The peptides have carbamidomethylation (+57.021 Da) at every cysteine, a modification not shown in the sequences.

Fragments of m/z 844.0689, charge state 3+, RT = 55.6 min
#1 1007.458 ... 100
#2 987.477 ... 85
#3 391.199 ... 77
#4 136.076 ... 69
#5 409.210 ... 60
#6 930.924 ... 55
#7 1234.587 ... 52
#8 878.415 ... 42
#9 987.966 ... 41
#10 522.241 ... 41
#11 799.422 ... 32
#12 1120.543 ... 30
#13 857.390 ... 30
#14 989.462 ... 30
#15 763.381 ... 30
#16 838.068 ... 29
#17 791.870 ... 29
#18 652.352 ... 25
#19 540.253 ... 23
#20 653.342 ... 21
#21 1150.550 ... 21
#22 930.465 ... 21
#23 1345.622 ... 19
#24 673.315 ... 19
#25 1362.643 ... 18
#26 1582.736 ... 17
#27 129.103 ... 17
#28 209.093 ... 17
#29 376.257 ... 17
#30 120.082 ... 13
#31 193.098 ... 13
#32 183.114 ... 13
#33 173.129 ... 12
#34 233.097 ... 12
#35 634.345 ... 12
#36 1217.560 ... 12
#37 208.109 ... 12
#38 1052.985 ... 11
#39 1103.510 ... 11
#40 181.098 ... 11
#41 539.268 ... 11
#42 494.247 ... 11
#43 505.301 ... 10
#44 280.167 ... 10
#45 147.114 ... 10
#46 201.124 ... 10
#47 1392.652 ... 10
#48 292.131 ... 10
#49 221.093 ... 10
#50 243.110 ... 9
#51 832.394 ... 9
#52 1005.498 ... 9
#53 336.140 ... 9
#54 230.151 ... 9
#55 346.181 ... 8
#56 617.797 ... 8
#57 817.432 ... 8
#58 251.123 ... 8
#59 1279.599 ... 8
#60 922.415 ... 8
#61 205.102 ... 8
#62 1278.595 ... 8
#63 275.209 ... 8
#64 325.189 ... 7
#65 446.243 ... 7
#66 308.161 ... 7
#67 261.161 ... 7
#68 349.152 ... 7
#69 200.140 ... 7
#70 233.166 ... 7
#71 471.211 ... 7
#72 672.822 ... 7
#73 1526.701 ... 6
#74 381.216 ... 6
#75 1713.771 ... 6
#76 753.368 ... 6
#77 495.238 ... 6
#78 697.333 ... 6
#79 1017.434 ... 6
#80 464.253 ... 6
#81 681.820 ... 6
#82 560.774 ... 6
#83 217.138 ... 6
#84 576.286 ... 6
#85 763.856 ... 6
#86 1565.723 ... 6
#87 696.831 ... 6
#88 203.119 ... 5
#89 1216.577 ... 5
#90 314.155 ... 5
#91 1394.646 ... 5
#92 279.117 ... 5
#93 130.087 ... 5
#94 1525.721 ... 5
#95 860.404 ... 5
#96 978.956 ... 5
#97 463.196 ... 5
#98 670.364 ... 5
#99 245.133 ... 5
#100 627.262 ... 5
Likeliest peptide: QPVTMIFMGYQNIEDEEETKK
Assignment confidence: 0.99
PTMs: none | Molecular formula: C110H172N26O38S2 | Mass error: +3.2 ppm | Intensity explained: 73% | Cleavages seen: 17 of 20 | Neutral mass: 2529.185 Da
Assigned peaks: 147.11 y1 +K, 275.21 y2 +K, 376.26 y3 +T, 505.30 y4 +E, 634.35 y5 +E, 763.38 y6 +E, 878.42 y7 +D, 1007.46 y8 +E, 1120.54 y9 +I, 560.77 y9++, 1234.59 y10 +N, 617.80 y10++, 1362.64 y11 +Q, 1525.72 y12 +Y, 1582.74 y13 +G, 791.87 y13++, 1713.77 y14 +M, 857.39 y14++, 930.92 y15++ +F, 1052.99 y17++ +MI, 1103.51 y18++ +T, 325.19 b3 +QPV, 670.36 b6 +TMI, 817.43 b7 +F, 1005.50 b9 +MG, 129.10 y1-H2O, 130.09 y1-NH3, 860.40 y7-H2O, 1216.58 y10-H2O, 1217.56 y10-NH3, 1345.62 y11-NH3, 672.82 y11-H2O++, 673.32 y11-NH3++, 922.42 y15-NH3++, 978.96 y16-NH3++, 208.11 b2-H2O, 209.09 b2-NH3, 308.16 b3-NH3, 409.21 b4-NH3, 539.27 b5-H2O, 540.25 b5-NH3, 652.35 b6-H2O, 653.34 b6-NH3, 799.42 b7-H2O, 930.47 b8-H2O, 1150.55 b10-H2O, 1279.60 b11-NH3, 1392.65 b12-H2O, 838.07 p-H2O+++, 173.13 int VT-CO, 183.11 int VT-H2O, 193.10 int GY-CO, 201.12 int VT, 205.10 int TM-CO, 217.14 int MI-CO, 221.09 int GY, 230.15 int TK, 233.10 int TM, 233.17 int IF-CO, 243.11 int QN, 245.13 int MI, 251.12 int FM-CO, 261.16 int IF, 279.12 int FM, 292.13 int YQ, 336.14 int FMG, 346.18 int TMI, 349.15 int GYQ, 463.20 int GYQN, 120.08 immonium F, 136.08 immonium Y

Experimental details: Source organism: Homo sapiens. Frag. method: HCD.